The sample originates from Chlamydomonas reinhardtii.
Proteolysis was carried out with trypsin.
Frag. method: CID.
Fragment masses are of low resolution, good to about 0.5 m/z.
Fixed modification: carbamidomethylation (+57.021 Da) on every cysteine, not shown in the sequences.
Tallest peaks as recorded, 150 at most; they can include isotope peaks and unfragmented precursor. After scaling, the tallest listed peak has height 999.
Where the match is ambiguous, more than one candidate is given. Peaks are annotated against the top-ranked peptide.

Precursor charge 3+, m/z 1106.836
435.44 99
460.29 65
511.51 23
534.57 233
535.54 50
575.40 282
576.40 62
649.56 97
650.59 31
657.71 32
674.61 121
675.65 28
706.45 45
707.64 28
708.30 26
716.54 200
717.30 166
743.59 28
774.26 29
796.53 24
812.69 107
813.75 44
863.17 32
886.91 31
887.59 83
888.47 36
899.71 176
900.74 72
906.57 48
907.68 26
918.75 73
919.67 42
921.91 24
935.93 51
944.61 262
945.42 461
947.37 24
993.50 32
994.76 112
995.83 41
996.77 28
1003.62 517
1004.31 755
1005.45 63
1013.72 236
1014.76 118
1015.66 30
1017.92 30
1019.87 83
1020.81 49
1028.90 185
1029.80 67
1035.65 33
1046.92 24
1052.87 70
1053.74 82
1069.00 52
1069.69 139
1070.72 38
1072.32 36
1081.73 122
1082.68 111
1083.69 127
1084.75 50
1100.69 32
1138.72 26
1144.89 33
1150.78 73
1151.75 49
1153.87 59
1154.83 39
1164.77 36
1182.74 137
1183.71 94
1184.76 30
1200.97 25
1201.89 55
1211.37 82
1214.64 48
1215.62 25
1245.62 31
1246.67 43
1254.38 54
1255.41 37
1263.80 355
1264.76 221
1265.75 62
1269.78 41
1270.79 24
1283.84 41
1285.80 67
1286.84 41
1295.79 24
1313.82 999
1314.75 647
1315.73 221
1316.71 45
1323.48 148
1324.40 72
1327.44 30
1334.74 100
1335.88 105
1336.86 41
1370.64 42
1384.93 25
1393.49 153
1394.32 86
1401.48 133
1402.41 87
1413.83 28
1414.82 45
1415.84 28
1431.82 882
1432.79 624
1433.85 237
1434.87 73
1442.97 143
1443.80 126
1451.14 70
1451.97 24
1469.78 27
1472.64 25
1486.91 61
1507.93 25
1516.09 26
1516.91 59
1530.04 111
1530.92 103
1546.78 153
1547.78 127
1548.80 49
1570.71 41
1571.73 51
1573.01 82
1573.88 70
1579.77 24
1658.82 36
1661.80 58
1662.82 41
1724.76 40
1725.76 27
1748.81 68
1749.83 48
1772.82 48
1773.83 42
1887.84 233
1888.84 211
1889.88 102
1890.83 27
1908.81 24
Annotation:
435.44 → y3
534.57 → y4
649.56 → y5
812.69 → y6
899.71 → y7
1013.72 → y8
1100.69 → y9
1263.80 → y10
1334.74 → y11
1431.82 → y12
716.54 → y12^2
1546.78 → y13
1003.62 → y17^2
1323.48 → y22^2
1401.48 → y23^2
1530.04 → y26^2
674.61 → b6
918.75 → b8
1081.73 → b9
1182.74 → b10
1313.82 → b11
1887.84 → b16
944.61 → b16^2
1028.90 → b18^2
1335.88 → b23^2
1393.49 → b24^2
1442.97 → b25^2
1573.01 → b27^2
1083.69 → y9-NH3
1413.83 → y12-H2O
1414.82 → y12-NH3
994.76 → y17-H2O^2
1164.77 → b10-H2O
1295.79 → b11-H2O
1053.74 → a9
535.54 → y4+i
650.59 → y5+i
675.65 → b6+i
813.75 → y6+i
919.67 → b8+i
1014.76 → y8+i
1084.75 → y9-NH3+i
1183.71 → b10+i
1264.76 → y10+i
1314.75 → b11+i
1415.84 → y12-NH3+i
1432.79 → y12+i
1547.78 → y13+i
1888.84 → b16+i
Sequence: YPSAVRPFYTMPCSDDPAYSNSYDVFIR
Confidence in the match: very high, 99%
Mods: only the fixed ones; Formula: C150H212N36O46S2; Explained intensity: 57%; Cleavages seen: 19 of 27; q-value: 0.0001; From protein: aspartate--tRNA ligase (CHLRE_06g279150v5, A8J1X8); Organism: Chlamydomonas reinhardtii; Precursor neutral mass: 3317.486 Da; Order not shown by the fragments: Y1-P2, S3-V5, P7-F8, P12-D15, F26-I27